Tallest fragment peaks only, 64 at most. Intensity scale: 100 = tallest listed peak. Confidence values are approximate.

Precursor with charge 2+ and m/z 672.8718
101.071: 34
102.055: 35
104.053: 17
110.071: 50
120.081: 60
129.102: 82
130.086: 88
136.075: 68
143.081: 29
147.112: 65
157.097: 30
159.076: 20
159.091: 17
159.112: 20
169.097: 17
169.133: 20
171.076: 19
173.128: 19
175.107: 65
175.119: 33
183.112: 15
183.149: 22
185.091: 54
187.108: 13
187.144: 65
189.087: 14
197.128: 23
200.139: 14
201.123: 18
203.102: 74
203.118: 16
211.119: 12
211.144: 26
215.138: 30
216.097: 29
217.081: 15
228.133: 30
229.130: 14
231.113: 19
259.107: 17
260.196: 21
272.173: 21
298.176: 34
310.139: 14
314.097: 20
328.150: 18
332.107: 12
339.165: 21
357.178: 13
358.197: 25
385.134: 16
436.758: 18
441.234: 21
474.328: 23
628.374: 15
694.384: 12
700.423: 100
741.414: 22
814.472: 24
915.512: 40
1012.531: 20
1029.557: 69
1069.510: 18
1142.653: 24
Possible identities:
#1 TTINTNPETLLK (confidence 0.99)
Formula: C58H101N15O21; Monoisotopic mass: 1343.7296 Da; Intensity explained: 44%; Backbone bonds with an ion: 8 of 11; Organism: Drosophila melanogaster; Observed mass: 1343.729 Da; Order not shown by the fragments: P7-E8, T9-L10
Annotation:
102.055	E immonium
129.102	y1-H2O
130.086	y1-NH3
147.112	y1
175.107	a2
185.091	b2-H2O
203.102	b2
260.196	y2
298.176	b3-H2O
310.139	internal PET-H2O
328.150	internal PET
441.234	internal PETL
474.328	y4
700.423	y6
814.472	y7
915.512	y8
1012.531	y9-NH3
1029.557	y9

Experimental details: Sample from Drosophila melanogaster. Digestion of the proteins employed trypsin. Peptides were fragmented with HCD and the spectra were recorded on Q Exactive.